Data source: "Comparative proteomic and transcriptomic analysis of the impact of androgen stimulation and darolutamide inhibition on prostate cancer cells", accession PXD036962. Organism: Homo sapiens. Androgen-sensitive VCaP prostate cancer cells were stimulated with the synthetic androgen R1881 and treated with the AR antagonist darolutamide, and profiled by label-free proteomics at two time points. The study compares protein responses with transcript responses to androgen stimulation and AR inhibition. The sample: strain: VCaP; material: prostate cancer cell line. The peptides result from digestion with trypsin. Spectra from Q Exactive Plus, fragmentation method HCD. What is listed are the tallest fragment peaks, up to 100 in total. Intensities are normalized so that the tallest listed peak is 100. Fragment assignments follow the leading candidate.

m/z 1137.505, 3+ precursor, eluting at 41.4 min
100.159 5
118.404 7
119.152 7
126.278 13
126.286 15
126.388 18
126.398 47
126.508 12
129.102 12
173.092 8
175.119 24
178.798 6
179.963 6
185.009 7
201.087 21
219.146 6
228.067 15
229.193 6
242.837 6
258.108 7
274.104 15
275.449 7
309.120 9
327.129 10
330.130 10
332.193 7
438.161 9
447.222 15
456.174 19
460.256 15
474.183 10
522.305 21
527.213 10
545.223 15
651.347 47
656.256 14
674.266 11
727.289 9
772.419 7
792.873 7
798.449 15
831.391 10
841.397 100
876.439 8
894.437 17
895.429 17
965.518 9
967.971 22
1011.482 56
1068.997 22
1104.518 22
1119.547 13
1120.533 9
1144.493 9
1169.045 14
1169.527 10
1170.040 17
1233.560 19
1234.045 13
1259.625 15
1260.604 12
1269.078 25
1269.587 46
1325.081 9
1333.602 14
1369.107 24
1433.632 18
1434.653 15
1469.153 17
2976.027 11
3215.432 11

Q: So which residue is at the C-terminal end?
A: It is arginine (R).

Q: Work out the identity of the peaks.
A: y(1) (175.119), y(4) (460.256), y(8) (831.391), y(16)²⁺ (792.873), y(17)²⁺ (841.397), y(20)²⁺ (967.971), y(21)²⁺ (1011.482), y(22)²⁺ (1068.997), y(23)²⁺ (1104.518), y(24)²⁺ (1169.045), y(25)²⁺ (1233.560), y(26)²⁺ (1269.078), y(27)²⁺ (1333.602), y(28)²⁺ (1369.107), y(29)²⁺ (1433.632), y(30)²⁺ (1469.153), b(2) (201.087), b(5) (474.183), b(6) (545.223), b(7) (674.266), y(27)-NH3²⁺ (1325.081), b(4)-H2O (327.129), b(5)-H2O (456.174), b(6)-H2O (527.213), b(7)-H2O (656.256), b(8)-H2O (727.289), a(2) (173.092), int(GEA) (258.108), int(SGE) (274.104), int(EAE) (330.130), y(26)²⁺ 13C (1269.587)

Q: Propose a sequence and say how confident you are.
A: EASGEAEAEAEEADSGPVPGGERPAGEGQGEPTSR
Confidence: 0.99
Lower-ranked matches: none in contention

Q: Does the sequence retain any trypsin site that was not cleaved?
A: Missed cleavages: none.

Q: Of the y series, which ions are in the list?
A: y1, y4, y8, y16, y17, y20, y21, y22, y23, y24, y25, y26, y27, y28, y29 and y30.

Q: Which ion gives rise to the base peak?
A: m/z 841.397 is labelled y(17)²⁺, which refers to the last 17 residues (PGGERPAGEGQGEPTSR), charge 2+.

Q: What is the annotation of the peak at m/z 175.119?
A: The peak at m/z 175.119 belongs to y(1), i.e. the last residue (R), charge 1+.